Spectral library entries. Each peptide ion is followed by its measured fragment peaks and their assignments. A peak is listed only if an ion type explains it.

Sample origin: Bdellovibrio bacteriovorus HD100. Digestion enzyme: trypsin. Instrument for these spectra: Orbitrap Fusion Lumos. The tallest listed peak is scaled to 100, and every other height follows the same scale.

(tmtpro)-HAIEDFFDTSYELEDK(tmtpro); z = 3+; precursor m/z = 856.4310
435.737 100 b(5)++
451.321 65 y(1)+
509.269 37 b(6)++
513.313 21 b(2)+
566.346 38 y(2)+
640.317 56 b(8)++
695.393 32 y(3)+
791.443 33 y(4)-NH3+
808.469 27 y(4)+
1017.526 22 b(6)+
1550.725 26 y(10)+
Posterior probability: 99%

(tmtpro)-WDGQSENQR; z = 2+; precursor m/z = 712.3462
175.119 10 y(1)+
217.083 1 internal SE
243.108 2 internal NQ
286.151 3 y(2)-NH3+
303.177 3 y(2)+
305.214 5 whole tag
400.194 7 y(3)-NH3+
417.220 17 y(3)+
463.298 6 a(1)+
491.293 10 b(1)+
546.261 3 y(4)+
606.321 25 b(2)+
616.269 2 y(5)-NH3+
633.293 6 y(5)+
663.341 4 b(3)+
703.341 6 precursor-H2O++
703.834 7 precursor-NH3++
761.352 2 y(6)+
763.407 3 a(4)+
791.400 11 b(4)+
800.365 3 y(7)-H2O+
801.350 4 y(7)-NH3+
818.374 100 y(7)+
860.427 2 b(5)-H2O+
878.433 7 b(5)+
915.384 1 y(8)-H2O+
916.377 3 y(8)-NH3+
933.401 16 y(8)+
979.482 3 a(6)+
989.462 1 b(6)-H2O+
1007.474 8 b(6)+
1121.520 3 b(7)+
Posterior probability: 99%

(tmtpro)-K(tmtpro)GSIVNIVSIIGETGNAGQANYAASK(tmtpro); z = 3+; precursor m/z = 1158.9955
305.214 5 whole tag
441.286 6 b(3)++
451.319 29 y(1)+
497.830 14 b(4)++
538.351 54 y(2)+
547.364 25 b(5)++
604.385 99 b(6)++
609.388 59 y(3)+
660.927 100 b(7)++
680.425 56 y(4)+
710.462 90 b(8)++
737.515 16 b(1)+
744.972 90 b(9)-H2O++
753.977 94 b(9)++
801.514 81 b(10)-H2O++
810.522 15 b(10)++
843.490 26 y(5)+
867.061 14 b(11)++
867.562 17 b(11)++ isotope
957.529 33 y(6)+
960.091 7 b(13)++
960.595 14 b(13)++ isotope
966.652 4 a(4)+
994.654 12 b(4)+
1028.567 31 y(7)+
1093.721 16 b(5)+
1096.150 4 b(16)++
1096.649 7 b(16)++ isotope
1156.631 5 y(8)+
1196.625 4 y(9)-NH3+
1207.763 15 b(6)+
1213.646 28 y(9)+
1284.687 11 y(10)+
1320.842 14 b(7)+
1398.735 5 y(11)+
1419.920 18 b(8)+
1455.749 8 y(12)+
1456.752 11 y(12)+ isotope
1506.957 10 b(9)+
1556.790 6 y(13)+
1557.803 7 y(13)+ isotope
1602.021 9 b(10)-H2O+
1725.834 5 y(15)-NH3+
1733.121 10 b(11)+
1742.852 11 y(15)+
1743.866 13 y(15)+ isotope
Posterior probability: 99%